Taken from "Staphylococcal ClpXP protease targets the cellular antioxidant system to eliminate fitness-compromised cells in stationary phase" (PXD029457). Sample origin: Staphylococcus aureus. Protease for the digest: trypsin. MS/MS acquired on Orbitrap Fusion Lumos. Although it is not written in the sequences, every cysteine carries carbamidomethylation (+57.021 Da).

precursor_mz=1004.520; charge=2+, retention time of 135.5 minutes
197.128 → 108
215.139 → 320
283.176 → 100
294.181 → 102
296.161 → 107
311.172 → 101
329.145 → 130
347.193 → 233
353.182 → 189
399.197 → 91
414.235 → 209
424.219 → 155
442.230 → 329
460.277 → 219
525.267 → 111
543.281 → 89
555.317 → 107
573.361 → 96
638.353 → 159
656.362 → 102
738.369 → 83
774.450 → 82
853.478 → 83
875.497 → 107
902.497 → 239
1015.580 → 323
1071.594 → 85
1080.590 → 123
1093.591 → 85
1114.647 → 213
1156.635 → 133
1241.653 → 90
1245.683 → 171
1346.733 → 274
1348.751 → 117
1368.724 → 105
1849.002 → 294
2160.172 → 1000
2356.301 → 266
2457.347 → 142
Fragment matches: 738.37 = y7+; 1156.64 = b11+
Best match: IAVGLTLDEMLNPITGTSY
Est. probability: 60%
Alternative assignments: something unlisted 40%